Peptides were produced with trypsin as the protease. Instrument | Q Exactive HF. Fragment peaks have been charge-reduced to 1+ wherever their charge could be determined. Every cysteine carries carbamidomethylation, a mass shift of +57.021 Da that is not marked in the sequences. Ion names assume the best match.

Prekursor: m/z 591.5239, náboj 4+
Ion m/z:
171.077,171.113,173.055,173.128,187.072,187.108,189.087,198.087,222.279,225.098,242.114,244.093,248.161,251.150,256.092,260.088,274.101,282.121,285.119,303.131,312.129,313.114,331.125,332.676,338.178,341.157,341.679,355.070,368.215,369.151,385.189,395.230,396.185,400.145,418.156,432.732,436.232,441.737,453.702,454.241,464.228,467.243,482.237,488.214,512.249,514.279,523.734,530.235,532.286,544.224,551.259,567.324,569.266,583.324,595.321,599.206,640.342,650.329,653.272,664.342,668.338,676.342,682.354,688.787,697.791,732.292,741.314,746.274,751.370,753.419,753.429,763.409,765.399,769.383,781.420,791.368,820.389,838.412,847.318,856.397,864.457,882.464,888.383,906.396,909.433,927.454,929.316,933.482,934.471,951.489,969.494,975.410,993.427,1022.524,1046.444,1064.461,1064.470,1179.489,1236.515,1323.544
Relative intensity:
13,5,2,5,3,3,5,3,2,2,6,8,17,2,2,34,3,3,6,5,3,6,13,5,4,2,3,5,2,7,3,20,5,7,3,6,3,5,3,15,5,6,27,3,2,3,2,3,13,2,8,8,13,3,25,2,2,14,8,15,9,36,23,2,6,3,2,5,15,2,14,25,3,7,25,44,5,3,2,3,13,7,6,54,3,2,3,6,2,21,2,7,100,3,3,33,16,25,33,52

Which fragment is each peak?
248.161 → y2
395.230 → y3
532.286 → y4
676.342 → y6
791.368 → y7
396.185 → y7^2+
906.396 → y8
453.702 → y8^2+
993.427 → y9
1064.461 → y10
1179.489 → y11
1236.515 → y12
1323.544 → y13
697.791 → y14^2+
741.314 → y15^2+
171.113 → b2
482.237 → b5
595.321 → b6
682.354 → b7
341.679 → b7^2+
781.420 → b8
882.464 → b9
441.737 → b9^2+
969.494 → b10
514.279 → y4-18
888.383 → y8-18
975.410 → y9-18
488.214 → y9-18^2+
1046.444 → y10-18
523.734 → y10-18^2+
653.272 → y13-18^2+
688.787 → y14-18^2+
464.228 → b5-18
664.342 → b7-18
332.676 → b7-18^2+
763.409 → b8-18
864.457 → b9-18
432.732 → b9-18^2+
951.489 → b10-18
1022.524 → b11-18
454.241 → a5
567.324 → a6
753.429 → a8
171.077 → int. TS-18
173.055 → int. GD
187.072 → int. DA
187.108 → int. SV
189.087 → int. TS
225.098 → int. SH
244.093 → int. GDA
251.150 → int. HI
256.092 → int. DAS-18
260.088 → int. SGD
274.101 → int. DAS
282.121 → int. GSH
303.131 → int. SASG
312.129 → int. SSH
331.125 → int. ASGD
369.151 → int. GSSH

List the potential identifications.
LGSSHISVTSASGDASDDGSHFTK [0.99]

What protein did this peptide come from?
RRM domain-containing protein (BJF96_g6630, A0A2J8E3J2), residues 65 to 88.

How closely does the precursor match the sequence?
Theoretical m/z 591.5241; mass error -0.3 ppm.

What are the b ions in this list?
b2, b5, b6, b7, b8, b9 and b10.

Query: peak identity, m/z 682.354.
The peak at m/z 682.354 is the ion b7, which here means the first 7 residues (LGSSHIS), charge 1+.